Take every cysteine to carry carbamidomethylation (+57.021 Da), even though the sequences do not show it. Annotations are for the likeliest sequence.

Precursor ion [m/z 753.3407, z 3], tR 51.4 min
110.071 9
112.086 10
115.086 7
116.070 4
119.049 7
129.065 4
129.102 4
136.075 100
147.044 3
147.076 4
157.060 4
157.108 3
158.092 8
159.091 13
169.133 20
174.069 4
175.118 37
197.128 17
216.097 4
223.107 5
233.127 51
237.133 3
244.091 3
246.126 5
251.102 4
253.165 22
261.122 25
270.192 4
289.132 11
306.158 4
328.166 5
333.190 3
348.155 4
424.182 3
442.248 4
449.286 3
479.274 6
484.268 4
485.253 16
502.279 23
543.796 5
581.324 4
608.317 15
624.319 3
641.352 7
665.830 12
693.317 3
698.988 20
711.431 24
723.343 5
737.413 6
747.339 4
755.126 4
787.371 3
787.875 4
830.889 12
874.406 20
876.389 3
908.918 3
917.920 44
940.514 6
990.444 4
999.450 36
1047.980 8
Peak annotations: 175.118 = y1; 306.158 = y2; 502.279 = y4; 479.274 = y7++; 543.796 = y8++; 608.317 = y9++; 665.830 = y10++; 723.343 = y11++; 787.371 = y12++; 830.889 = y13++; 874.406 = y14++; 917.920 = y15++; 999.450 = y16++; 1047.980 = y17++; 698.988 = y17+++; 261.122 = b2; 424.182 = b3; 157.108 = y1-H2O; 158.092 = y1-NH3; 289.132 = y2-NH3; 484.268 = y4-H2O; 485.253 = y4-NH3; 641.352 = y5-NH3; 940.514 = y7-NH3; 908.918 = y15-H2O++; 990.444 = y16-H2O++; 233.127 = a2; 747.339 = parent-H2O+++; 169.133 = PV-CO internal; 197.128 = PV internal; 216.097 = SQ internal; 223.107 = YS-CO internal; 244.091 = QD internal; 251.102 = YS internal; 270.192 = LR internal; 328.166 = PVM internal; 348.155 = PYS internal; 112.086 = imm R-NH3; 136.075 = imm Y; 159.091 = imm W; 787.875 = y12++ M+1
Sequence: YPYSSSQDDEEWLRPVMR
Match probability: 99%
Modifications: none
Elemental formula: C99H144N26O33S
Mass error: -4.7 ppm
Cleavages seen: 14 of 17
From protein: SWI/SNF complex subunit SMARCC1 (SMARCC1, Q92922)
Location: 207-224
Taxon: Homo sapiens
Peptide ends: one end was not made by the enzyme
Residues the ladder does not order: W12-R14, P15-V16

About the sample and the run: Organism(s): Homo sapiens. The sample: strain: Expi293F; material: purified recombinant PBAF complex bound to acetylated nucleosome; treatment: DSS cross-linking with ADP-BeF3. The peptides result from digestion with trypsin. Acquired on Q Exactive with HCD.